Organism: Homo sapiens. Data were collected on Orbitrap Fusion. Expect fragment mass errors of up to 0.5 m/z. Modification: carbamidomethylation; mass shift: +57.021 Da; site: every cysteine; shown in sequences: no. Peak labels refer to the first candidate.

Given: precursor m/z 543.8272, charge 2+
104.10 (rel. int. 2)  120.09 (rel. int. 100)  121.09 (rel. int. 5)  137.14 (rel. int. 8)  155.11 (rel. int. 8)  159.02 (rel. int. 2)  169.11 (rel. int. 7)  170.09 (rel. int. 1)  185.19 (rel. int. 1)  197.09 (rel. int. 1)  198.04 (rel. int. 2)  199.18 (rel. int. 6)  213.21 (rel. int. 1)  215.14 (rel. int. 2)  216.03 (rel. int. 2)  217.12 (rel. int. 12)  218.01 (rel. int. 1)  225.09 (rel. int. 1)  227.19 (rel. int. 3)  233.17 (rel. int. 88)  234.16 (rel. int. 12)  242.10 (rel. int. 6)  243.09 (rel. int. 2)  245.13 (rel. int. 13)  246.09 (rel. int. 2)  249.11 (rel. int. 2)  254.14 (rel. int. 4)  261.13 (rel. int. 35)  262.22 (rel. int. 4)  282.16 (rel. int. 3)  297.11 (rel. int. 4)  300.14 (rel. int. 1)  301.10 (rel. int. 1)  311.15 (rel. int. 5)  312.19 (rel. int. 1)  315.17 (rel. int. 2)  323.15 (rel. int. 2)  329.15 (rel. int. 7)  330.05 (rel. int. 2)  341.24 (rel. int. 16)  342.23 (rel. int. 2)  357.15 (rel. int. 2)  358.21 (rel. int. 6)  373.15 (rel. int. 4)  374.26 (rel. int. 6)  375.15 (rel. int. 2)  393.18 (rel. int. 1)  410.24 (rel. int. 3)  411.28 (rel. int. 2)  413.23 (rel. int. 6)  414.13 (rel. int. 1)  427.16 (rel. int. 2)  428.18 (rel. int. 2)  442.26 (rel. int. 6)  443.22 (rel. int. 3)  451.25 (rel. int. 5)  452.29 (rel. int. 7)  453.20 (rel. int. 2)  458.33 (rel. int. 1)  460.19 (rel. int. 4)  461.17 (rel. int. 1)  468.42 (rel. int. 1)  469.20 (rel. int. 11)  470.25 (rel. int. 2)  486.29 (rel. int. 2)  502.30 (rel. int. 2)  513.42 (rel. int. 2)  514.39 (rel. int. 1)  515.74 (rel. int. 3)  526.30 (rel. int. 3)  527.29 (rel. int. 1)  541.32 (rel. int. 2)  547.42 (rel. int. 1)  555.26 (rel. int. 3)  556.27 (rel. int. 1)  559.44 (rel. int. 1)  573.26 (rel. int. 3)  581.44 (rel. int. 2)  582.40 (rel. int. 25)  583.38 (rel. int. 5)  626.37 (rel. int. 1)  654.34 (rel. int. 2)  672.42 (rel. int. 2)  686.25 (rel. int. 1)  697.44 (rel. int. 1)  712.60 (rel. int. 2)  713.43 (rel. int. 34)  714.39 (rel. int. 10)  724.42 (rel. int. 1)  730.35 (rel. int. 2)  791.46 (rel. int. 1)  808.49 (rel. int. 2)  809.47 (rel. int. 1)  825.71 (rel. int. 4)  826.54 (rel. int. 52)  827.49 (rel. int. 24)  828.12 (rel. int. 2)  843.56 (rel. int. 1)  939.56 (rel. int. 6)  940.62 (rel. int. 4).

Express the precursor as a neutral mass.
Subtract 1.00728 from the m/z and multiply the result by 2: 1085.640 Da.

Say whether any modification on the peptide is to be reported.
Yes, specifically a heavy SILAC label on K9.

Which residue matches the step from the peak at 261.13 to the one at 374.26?
Observed 113.13, residue mass 113.08, matched to leucine or isoleucine (L/I).

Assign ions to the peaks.
- y1+, 155.11
- y2+, 254.14
- y3+, 341.24
- y4+, 469.20
- y5+, 582.40
- y6+, 713.43
- y7+, 826.54
- y8+, 939.56
- b2+, 261.13
- b3+, 374.26
- y1-H2O+, 137.14
- y4-H2O+, 451.25
- y4-NH3+, 452.29
- a2+, 233.17
- b3+ 13C, 375.15
- y4-NH3+ 13C, 453.20
- y4+ 13C, 470.25
- y5+ 13C, 583.38
- y6+ 13C, 714.39
- y7+ 13C, 827.49
- y8+ 13C, 940.62

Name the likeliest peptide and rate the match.
FLLMLQSVK[Label:13C(6)15N(2)]
Est. probability: 99%